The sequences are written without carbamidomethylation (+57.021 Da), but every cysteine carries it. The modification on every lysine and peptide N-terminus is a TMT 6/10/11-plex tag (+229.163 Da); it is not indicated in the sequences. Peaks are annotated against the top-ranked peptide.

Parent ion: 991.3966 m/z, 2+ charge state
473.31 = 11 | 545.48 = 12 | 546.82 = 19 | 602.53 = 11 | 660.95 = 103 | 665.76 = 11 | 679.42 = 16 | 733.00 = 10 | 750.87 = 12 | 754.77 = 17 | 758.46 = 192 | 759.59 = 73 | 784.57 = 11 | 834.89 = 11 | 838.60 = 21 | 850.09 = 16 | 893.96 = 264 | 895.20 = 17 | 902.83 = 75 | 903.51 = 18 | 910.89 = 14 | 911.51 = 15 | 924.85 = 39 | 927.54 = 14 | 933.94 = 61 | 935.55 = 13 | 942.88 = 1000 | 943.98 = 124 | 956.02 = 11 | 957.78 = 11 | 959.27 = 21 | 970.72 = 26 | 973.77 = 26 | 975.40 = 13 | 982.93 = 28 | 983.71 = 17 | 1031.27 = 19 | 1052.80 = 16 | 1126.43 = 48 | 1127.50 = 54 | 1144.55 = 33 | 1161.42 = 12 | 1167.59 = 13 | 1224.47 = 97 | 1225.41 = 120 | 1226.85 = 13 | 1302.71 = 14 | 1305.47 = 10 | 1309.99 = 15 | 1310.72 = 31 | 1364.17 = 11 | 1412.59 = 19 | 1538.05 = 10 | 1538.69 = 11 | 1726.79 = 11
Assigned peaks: y(6)+ (758.46) | b(8)+ (1224.47) | b(8)-H3PO4+ (1126.43) | y(5)+ or b(9)++ (660.95) | parent-H3PO4++ (942.88) | y(6)+ 13C (759.59)
Peptide call: YHGHS(ph)MSDPGVS(ph)YR
Confidence: 0.25
Runners-up: YHGHS(ph)MSDPGVSY(ph)R [0.15]; YHGHSMS(ph)DPGVS(ph)YR [0.10]; YHGHSMS(ph)DPGVSY(ph)R [0.05]
Localization is not certain.
Measured neutral mass: 1980.779 Da

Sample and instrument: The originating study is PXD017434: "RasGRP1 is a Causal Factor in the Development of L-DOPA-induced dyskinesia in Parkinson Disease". Source organism: Mus musculus. The sample: material: striatum; treatment: L-DOPA; extract: phosphopeptide enrichment (Fe-NTA). Enzyme used for proteolysis: trypsin. The spectra come from Orbitrap Fusion, and fragmentation was by CID. Fragment m/z values are accurate only to about 0.5.